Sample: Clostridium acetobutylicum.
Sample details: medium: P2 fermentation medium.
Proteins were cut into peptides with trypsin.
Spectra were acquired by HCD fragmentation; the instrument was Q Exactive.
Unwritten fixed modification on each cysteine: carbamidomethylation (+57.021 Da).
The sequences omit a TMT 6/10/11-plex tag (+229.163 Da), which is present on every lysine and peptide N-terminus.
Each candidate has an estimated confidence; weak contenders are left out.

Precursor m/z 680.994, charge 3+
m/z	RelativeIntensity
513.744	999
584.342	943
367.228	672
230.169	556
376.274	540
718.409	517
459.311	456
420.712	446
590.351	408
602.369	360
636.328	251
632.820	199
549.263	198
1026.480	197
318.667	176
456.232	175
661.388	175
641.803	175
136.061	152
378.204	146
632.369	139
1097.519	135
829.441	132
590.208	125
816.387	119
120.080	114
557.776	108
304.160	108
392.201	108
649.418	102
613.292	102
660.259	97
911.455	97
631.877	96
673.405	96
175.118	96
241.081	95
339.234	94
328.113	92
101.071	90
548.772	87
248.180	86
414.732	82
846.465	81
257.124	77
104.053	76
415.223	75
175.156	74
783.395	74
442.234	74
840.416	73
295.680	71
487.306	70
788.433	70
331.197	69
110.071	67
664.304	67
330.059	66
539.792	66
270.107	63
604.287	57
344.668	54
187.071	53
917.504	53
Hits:
- HPGDFGADAQGAMT[+79.9663]K 99%
Modified residues: phosphorylation on T14
Monoisotopic mass: 2039.9542 Da
Bonds covered: 11 of 14
Species: Equus caballus
Precursor neutral mass: 2039.960 Da
Order taken from the database: P2-D4, M13-T14
Fragment matches: [(513.74, "b8^2"), (367.23, "b1"), (230.17, "whole tag"), (376.27, "y1"), (718.41, "y5-H3PO4"), (459.31, "y2-H3PO4"), (420.71, "b6^2"), (590.35, "y3-H3PO4"), (636.33, "b4"), (549.26, "b9^2"), (1026.48, "b8"), (318.67, "b4^2"), (456.23, "b7^2"), (661.39, "y4-H3PO4"), (641.80, "b11^2"), (1097.52, "b9"), (816.39, "y5"), (120.08, "F immonium"), (392.20, "b5^2"), (613.29, "b10^2"), (911.46, "b7"), (339.23, "a1"), (101.07, "Q immonium"), (846.47, "y6-H3PO4"), (257.12, "AQG internal"), (104.05, "M immonium"), (783.40, "b5"), (840.42, "b6"), (295.68, "y3-H3PO4^2"), (331.20, "y4-H3PO4^2"), (110.07, "H immonium"), (270.11, "PGD internal"), (604.29, "b10-H2O^2"), (344.67, "y3^2"), (187.07, "AD internal"), (917.50, "y7-H3PO4")]